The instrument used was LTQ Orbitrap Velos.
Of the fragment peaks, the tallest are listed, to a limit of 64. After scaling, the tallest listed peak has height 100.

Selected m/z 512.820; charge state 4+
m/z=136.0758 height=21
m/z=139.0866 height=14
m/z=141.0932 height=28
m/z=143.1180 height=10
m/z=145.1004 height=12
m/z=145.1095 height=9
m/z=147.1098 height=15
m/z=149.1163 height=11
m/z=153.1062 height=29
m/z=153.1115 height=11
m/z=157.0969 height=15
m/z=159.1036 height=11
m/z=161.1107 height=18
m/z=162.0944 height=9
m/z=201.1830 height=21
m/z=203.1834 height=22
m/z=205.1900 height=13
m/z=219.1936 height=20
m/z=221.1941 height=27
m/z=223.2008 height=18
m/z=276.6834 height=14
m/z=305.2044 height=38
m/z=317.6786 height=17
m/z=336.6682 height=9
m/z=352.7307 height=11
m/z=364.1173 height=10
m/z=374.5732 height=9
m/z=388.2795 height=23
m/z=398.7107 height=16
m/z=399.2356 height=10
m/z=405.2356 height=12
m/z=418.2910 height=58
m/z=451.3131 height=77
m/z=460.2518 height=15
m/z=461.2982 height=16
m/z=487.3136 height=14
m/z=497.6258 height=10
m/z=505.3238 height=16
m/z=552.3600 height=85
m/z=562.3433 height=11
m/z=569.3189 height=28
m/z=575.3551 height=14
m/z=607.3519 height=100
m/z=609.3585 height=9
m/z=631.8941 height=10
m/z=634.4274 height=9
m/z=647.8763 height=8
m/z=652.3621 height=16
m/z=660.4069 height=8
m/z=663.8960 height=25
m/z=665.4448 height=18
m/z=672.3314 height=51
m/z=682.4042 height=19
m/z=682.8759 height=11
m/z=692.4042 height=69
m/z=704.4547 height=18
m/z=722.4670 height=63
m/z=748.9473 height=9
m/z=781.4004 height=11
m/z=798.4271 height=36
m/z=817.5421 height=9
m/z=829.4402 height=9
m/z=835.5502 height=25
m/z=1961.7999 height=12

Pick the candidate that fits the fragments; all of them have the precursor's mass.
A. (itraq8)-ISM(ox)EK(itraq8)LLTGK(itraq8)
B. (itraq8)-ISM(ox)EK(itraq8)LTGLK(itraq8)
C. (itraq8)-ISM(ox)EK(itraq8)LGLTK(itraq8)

C - (itraq8)-ISM(ox)EK(itraq8)LGLTK(itraq8). Matched b and y ions stand at 11 for A, 10 for B and 15 for C.

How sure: 99%
Annotation:
b5²⁺	607.35
y2	552.36
y1	451.31
b7²⁺	692.40
y4	722.47
b1	418.29
y5	835.55
b6²⁺	663.90
y4-H2O	704.45
y3	665.44
b2	505.32
b3	652.36
y2²⁺	276.68
b2-H2O	487.31
int. EK(itraq8)	562.34
y4-H2O²⁺	352.73
b4	781.40
int. SM(ox)E	364.12
b8²⁺	748.95
y5-H2O	817.54
y6²⁺	634.43